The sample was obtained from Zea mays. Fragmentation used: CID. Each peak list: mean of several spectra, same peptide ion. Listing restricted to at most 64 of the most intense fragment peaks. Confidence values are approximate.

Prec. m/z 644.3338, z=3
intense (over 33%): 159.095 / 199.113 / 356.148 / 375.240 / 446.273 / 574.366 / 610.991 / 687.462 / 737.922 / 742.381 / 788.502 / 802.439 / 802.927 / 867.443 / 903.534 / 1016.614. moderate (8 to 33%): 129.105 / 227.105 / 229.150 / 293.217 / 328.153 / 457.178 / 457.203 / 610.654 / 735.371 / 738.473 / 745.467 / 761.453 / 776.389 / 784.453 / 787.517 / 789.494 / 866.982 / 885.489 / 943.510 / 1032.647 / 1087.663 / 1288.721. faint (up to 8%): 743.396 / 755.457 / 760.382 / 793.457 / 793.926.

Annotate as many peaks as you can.
375.24 -> y(3) +SLR; 446.27 -> y(4) +A; 574.37 -> y(5) +K; 687.46 -> y(6) +L; 788.50 -> y(7) +T; 903.53 -> y(8) +D; 1016.61 -> y(9) +L; 1087.66 -> y(10) +A; 1288.72 -> y(12) +SN; 737.92 -> y(13)²⁺ +W; 802.44 -> y(14)²⁺ +E; 866.98 -> y(15)²⁺ +E; 610.65 -> y(16)³⁺ +P; 199.11 -> b(2) +TP; 328.15 -> b(3) +E; 457.20 -> b(4) +E; 743.40 -> b(13)²⁺; 885.49 -> y(8)-H2O; 793.46 -> y(14)-H2O²⁺; 793.93 -> y(14)-NH3²⁺; 227.11 -> internal-PE; 356.15 -> internal-PEE; 159.10 -> imm(W); 610.99 -> y(16)³⁺ M+1; 789.49 -> y(7) M+1

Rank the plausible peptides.
1. TPEEWSNALDTLKASLR	99%